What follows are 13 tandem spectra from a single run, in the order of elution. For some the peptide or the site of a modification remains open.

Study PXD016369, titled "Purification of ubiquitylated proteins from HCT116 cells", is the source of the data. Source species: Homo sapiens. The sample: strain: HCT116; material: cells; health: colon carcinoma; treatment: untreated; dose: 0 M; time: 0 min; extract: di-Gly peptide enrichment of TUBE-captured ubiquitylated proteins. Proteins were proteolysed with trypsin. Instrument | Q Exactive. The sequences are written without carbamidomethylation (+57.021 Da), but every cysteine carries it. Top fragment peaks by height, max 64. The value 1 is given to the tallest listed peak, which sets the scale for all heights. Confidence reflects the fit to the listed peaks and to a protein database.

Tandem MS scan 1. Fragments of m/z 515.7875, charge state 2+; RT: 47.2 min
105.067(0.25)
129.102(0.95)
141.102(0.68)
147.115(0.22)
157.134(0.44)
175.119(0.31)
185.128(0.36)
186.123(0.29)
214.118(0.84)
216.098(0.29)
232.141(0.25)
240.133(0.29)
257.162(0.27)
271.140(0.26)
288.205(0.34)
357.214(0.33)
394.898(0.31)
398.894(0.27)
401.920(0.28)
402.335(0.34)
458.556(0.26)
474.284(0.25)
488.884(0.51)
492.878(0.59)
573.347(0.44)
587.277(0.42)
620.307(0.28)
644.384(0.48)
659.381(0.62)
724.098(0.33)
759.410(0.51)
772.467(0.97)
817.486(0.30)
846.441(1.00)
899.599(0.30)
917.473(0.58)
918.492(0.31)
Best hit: IASDGLK(gg)GR
Confidence in the match: secure, 99%
Marked peaks: 157.13 (a(2)) | 175.12 (y(1)) | 185.13 (b(2)) | 232.14 (y(2)) | 474.28 (y(3)) | 644.38 (y(5)) | 759.41 (y(6)) | 846.44 (y(7)) | 917.47 (y(8))

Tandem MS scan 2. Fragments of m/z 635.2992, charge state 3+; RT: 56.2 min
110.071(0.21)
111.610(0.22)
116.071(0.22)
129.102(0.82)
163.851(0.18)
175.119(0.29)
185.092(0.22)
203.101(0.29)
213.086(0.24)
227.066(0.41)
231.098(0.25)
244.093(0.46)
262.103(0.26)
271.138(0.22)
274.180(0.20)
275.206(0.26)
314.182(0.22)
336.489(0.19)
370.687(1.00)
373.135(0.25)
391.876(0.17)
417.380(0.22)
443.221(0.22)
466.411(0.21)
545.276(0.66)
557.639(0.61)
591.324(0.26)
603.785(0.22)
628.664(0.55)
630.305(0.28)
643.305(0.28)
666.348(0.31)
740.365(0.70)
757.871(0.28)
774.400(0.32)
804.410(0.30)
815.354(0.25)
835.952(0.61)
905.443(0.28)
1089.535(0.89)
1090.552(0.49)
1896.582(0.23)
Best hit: (ac)-SDQEAK(gg)PSTEDLGDKK
Confidence in the match: probable, 90%
Marked peaks: 129.10 (y(1)-H2O) | 227.07 (b(2)-H2O) | 275.21 (y(2)) | 373.14 (b(3)) | 443.22 (int(EAK(gg))) | 545.28 (y(10)^2) | 666.35 (y(11)^2) | 757.87 (y(13)-NH3^2) | 804.41 (y(7)) | 815.35 (b(6)) | 905.44 (y(8)) | 1089.54 (y(10))

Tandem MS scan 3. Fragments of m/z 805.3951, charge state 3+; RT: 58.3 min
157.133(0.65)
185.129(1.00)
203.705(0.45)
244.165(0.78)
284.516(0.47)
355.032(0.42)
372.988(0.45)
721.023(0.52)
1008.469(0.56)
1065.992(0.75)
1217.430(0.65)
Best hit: LAVDEEENADNNTK(gg)ANVTKPK
Confidence in the match: outside chance, 30%
Other candidates: LAVDEEENADNNTKANVTK(gg)PK (outside chance, 30%)
Marked peaks, taking the likeliest candidate: 157.13 (a(2)) | 185.13 (b(2)) | 244.17 (y(2)) | 1008.47 (y(17)^2) | 1065.99 (y(18)^2)

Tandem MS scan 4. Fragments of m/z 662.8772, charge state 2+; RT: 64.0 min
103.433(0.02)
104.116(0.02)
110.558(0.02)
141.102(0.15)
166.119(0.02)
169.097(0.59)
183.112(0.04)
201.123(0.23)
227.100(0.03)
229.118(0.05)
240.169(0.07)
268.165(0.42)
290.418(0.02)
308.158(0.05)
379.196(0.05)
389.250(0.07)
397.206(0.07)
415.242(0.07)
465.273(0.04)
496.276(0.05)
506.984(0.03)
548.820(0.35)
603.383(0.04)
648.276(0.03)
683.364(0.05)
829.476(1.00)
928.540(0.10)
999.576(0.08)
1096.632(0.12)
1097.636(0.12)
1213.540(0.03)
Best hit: EVPAVPETLK(gg)K
Confidence in the match: probable, 95%
Marked peaks: 141.10 (int(PA-CO)) | 169.10 (int(PA)) | 201.12 (a(2)) | 227.10 (int(PE)) | 229.12 (b(2)) | 268.17 (int(VPA)) | 308.16 (b(3)-H2O) | 379.20 (b(4)-H2O) | 389.25 (y(2)) | 397.21 (b(4)) | 415.24 (y(6)^2) | 496.28 (b(5)) | 548.82 (y(9)^2) | 603.38 (y(4)) | 829.48 (y(6)) | 928.54 (y(7)) | 999.58 (y(8)) | 1096.63 (y(9)) | 1097.64 (y(9) isotope)

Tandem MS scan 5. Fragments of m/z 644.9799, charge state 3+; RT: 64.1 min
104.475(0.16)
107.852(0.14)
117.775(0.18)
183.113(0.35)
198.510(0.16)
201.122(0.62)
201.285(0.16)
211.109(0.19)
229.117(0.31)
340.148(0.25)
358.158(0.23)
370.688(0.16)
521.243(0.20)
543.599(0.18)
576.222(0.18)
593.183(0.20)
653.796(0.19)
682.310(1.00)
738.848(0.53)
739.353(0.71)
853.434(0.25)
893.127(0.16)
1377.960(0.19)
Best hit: EVEVIGGADK(gg)YHSVCR
Confidence in the match: probable, 90%
Marked peaks: 201.12 (a(2)) | 211.11 (b(2)-H2O) | 229.12 (b(2)) | 340.15 (b(3)-H2O) | 358.16 (b(3)) | 521.24 (y(4)) | 653.80 (y(10)^2) | 682.31 (y(11)^2) | 738.85 (y(12)^2) | 739.35 (y(12)^2 isotope)

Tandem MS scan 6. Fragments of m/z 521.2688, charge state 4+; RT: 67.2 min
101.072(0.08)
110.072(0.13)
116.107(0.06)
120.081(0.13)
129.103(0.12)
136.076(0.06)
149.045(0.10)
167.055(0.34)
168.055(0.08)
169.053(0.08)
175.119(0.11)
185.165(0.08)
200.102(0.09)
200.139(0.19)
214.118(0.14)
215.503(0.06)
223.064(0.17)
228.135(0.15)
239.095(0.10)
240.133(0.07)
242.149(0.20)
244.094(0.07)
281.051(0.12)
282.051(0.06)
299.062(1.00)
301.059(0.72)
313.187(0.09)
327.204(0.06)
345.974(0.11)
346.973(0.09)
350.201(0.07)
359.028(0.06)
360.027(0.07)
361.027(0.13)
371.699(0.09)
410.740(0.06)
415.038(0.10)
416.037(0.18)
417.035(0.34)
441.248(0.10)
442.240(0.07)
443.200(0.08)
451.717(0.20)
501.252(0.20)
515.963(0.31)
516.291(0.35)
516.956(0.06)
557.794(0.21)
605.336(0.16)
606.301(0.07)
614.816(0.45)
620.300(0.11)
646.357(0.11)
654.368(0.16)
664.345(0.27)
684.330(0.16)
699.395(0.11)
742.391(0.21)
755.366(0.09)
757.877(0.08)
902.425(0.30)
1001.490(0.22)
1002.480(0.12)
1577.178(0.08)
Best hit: LQAQQDAVNIVCHSK(gg)TR
Confidence in the match: secure, 99%
Marked peaks: 101.07 (immonium Q) | 110.07 (immonium H) | 175.12 (y(1)) | 242.15 (b(2)) | 313.19 (b(3)) | 327.20 (int(VNI)) | 371.70 (y(5)^2) | 441.25 (b(4)) | 443.20 (y(6)-NH3^2) | 451.72 (y(6)^2) | 501.25 (y(7)^2) | 557.79 (y(8)^2) | 605.34 (y(4)) | 606.30 (y(9)-NH3^2) | 614.82 (y(9)^2) | 664.35 (y(10)^2) | 684.33 (b(6)) | 742.39 (y(5)) | 755.37 (b(7)) | 902.43 (y(6)) | 1001.49 (y(7))

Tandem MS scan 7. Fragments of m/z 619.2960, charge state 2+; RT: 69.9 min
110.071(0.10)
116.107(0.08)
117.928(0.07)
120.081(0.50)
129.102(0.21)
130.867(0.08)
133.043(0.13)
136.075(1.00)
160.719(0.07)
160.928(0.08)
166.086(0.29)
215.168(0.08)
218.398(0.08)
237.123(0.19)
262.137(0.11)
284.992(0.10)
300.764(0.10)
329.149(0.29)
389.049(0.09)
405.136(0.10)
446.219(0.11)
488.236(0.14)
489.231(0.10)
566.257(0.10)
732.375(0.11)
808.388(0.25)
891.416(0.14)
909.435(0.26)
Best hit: AK(gg)HDELTYF
Confidence in the match: secure, 99%
Marked peaks: 110.07 (immonium H) | 120.08 (immonium F) | 136.08 (immonium Y) | 166.09 (y(1)) | 329.15 (y(2)) | 446.22 (b(7)-H2O^2) | 566.26 (b(4)) | 808.39 (b(6)) | 891.42 (b(7)-H2O) | 909.44 (b(7))

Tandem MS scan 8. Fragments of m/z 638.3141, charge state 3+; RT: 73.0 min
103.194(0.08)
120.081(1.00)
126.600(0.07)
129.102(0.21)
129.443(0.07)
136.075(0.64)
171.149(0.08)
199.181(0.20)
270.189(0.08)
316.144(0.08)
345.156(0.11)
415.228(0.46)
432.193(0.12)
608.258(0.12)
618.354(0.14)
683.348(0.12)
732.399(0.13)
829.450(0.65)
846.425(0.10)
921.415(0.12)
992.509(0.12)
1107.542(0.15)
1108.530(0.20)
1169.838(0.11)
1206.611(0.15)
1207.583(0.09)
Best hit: AGFSGGMVVDYPNSAK(gg)AK
Confidence in the match: probable, 90%
Marked peaks: 120.08 (immonium F) | 129.10 (y(1)-H2O) | 136.08 (immonium Y) | 345.16 (b(4)-H2O) | 415.23 (y(7)^2) | 608.26 (b(7)) | 618.35 (y(5)) | 683.35 (int(PNSAK(gg)A)) | 732.40 (y(6)) | 829.45 (y(7)) | 921.42 (b(10)) | 992.51 (y(8)) | 1107.54 (y(9)) | 1206.61 (y(10))

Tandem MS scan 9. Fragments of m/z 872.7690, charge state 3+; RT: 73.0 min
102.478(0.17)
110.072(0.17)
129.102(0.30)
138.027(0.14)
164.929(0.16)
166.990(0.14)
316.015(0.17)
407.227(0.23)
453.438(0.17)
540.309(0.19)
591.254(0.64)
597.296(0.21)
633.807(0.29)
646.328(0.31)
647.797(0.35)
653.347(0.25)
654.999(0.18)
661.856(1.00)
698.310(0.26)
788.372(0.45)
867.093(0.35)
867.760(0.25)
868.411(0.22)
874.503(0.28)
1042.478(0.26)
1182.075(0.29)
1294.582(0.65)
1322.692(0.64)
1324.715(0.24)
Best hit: SKTEDHEEAGPLPTK(gg)VNLAHSEI
Confidence in the match: uncertain, 60%
Marked peaks: 110.07 (immonium H) | 540.31 (int(PTK(gg)V)) | 591.25 (b(11)^2) | 647.80 (b(12)^2) | 653.35 (y(11)-NH3^2) | 661.86 (y(11)^2) | 698.31 (b(6)) | 867.09 (precursor-NH3^3) | 1294.58 (b(12)) | 1322.69 (y(11))

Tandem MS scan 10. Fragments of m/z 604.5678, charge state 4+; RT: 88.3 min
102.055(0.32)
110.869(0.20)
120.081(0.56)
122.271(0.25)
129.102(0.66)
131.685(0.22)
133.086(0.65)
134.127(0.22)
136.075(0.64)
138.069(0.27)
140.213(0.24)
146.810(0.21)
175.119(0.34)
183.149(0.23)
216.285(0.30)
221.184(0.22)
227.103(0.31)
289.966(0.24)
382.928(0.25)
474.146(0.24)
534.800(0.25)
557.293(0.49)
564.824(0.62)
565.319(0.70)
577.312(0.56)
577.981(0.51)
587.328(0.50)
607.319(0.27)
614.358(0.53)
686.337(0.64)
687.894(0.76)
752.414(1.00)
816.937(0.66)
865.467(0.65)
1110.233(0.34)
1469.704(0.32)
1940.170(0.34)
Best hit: KVEEAEPEEFVVEK(gg)VLDRR
Confidence in the match: probable, 90%
Marked peaks: 102.06 (immonium E) | 120.08 (immonium F) | 175.12 (y(1)) | 227.10 (int(EP)) | 557.29 (b(5)) | 564.82 (y(8)^2) | 577.31 (y(13)^3) | 614.36 (y(9)^2) | 686.34 (b(6)) | 687.89 (y(10)^2) | 752.41 (y(11)^2) | 816.94 (y(12)^2) | 865.47 (y(13)^2)

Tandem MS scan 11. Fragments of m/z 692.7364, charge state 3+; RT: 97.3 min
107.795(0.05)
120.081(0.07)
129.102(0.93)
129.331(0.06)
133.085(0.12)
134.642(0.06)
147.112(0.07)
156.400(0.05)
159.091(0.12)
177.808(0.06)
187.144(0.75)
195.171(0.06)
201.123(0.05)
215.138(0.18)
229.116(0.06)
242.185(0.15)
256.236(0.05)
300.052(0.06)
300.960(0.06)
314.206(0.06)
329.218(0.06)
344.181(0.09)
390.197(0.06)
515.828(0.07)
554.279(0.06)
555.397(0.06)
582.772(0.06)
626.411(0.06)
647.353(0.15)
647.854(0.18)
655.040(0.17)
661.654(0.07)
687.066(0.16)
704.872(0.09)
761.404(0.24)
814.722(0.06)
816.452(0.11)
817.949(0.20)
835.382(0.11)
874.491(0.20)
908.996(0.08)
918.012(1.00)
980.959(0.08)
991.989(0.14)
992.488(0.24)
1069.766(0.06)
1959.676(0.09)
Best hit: LKSLLIDFFRGPTVSNIR
Confidence in the match: probable, 90%
Marked peaks: 120.08 (immonium F) | 242.19 (b(2)) | 314.21 (int(SLL)) | 329.22 (b(3)) | 555.40 (b(5)) | 647.35 (y(11)^2) | 647.85 (y(11)^2 isotope) | 655.04 (y(17)^3) | 687.07 (precursor-NH3^3) | 704.87 (y(12)^2) | 761.40 (y(13)^2) | 817.95 (y(14)^2) | 874.49 (y(15)^2) | 909.00 (y(16)-H2O^2) | 918.01 (y(16)^2)

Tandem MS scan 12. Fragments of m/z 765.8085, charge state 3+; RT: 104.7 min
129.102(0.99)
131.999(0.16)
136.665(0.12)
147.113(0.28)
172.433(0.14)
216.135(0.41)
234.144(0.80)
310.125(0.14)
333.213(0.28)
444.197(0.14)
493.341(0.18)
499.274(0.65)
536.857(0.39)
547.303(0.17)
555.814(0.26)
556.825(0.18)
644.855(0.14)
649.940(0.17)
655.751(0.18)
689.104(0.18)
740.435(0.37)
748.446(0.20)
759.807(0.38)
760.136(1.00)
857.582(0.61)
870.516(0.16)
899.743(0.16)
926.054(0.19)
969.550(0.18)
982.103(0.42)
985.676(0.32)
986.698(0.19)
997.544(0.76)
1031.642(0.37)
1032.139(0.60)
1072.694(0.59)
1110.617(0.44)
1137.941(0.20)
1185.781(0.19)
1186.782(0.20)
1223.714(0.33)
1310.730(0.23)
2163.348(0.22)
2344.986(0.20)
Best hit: GSLARAALQELLSKGLIKLVSK
Confidence in the match: probable, 90%
Marked peaks: 129.10 (y(1)-H2O) | 147.11 (y(1)) | 216.14 (y(2)-H2O) | 234.14 (y(2)) | 333.21 (y(3)) | 493.34 (y(9)^2) | 499.27 (b(10)^2) | 536.86 (y(10)^2) | 547.30 (b(11)-NH3^2) | 555.81 (b(11)^2) | 649.94 (y(12)^2) | 740.44 (b(8)) | 759.81 (precursor-H2O^3) | 760.14 (precursor-NH3^3) | 857.58 (y(8)) | 969.55 (a(10)) | 982.10 (b(19)^2) | 985.68 (y(9)) | 997.54 (b(10)) | 1031.64 (b(20)^2) | 1032.14 (b(20)^2 isotope) | 1072.69 (y(10)) | 1110.62 (b(11)) | 1185.78 (y(11)) | 1186.78 (y(11) isotope) | 1223.71 (b(12)) | 1310.73 (b(13))

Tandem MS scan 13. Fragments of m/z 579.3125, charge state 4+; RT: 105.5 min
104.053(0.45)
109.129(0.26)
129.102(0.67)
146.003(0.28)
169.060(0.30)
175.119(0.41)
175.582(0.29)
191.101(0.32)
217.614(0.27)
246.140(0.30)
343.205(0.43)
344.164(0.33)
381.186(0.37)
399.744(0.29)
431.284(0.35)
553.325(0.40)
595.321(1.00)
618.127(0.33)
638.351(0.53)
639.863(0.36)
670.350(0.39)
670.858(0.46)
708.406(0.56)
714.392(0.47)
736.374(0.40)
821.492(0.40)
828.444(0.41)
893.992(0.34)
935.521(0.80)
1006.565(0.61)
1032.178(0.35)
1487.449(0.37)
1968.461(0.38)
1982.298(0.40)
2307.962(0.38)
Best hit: QIKPYTLMSM(ox)VANLLYEKR
Confidence in the match: favoured, 80%
Other candidates: QIKPYTLM(ox)SMVANLLYEKR (outside chance, 10%)
Marked peaks, taking the likeliest candidate: 104.05 (immonium M) | 175.12 (y(1)) | 553.33 (y(9)^2) | 595.32 (y(4)) | 670.35 (y(11)^2) | 708.41 (y(5)) | 714.39 (b(6)-NH3) | 821.49 (y(6)) | 935.52 (y(7)) | 1006.57 (y(8))